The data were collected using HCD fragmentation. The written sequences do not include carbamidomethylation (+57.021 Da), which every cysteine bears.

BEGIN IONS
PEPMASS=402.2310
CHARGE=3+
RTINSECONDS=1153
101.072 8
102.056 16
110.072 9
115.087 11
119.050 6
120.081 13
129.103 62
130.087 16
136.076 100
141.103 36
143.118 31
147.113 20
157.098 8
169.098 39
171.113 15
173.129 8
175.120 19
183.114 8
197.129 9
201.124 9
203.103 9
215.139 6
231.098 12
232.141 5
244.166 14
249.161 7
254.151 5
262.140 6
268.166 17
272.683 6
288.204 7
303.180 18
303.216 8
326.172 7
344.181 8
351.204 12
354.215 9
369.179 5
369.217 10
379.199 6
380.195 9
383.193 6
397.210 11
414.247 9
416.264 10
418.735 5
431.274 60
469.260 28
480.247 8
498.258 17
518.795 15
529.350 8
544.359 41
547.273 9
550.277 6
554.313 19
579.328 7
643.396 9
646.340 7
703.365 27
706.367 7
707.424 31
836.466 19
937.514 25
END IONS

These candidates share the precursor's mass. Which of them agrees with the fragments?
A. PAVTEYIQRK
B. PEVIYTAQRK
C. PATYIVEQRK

Option A, PAVTEYIQRK.

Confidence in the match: near certain
Peak identities:
* 136.076 = Imm-Y
* 129.103 = y1-H2O
* 431.274 = y3
* 544.359 = y4
* 169.098 = b2
* 141.103 = a2
* 707.424 = y5
* 143.118 = internal AV-CO
* 469.260 = y7^2
* 937.514 = y7
* 147.113 = y1
* 554.313 = y9^2
* 836.466 = y6
* 498.258 = b5
* 268.166 = b3
* 130.087 = y1-NH3
* 102.056 = Imm-E
* 171.113 = internal AV
* 518.795 = y8^2
* 231.098 = internal TE
* 351.204 = b4-H2O
* 369.217 = b4
* 414.247 = y3-NH3
* 203.103 = internal TE-CO
* 354.215 = y5^2
* 201.124 = internal VT
* 173.129 = internal VT-CO
* 480.247 = b5-H2O
* 183.114 = internal VT-H2O
* 303.216 = y2
* 101.072 = Imm-Q
* 272.683 = y4^2
* 418.735 = y6^2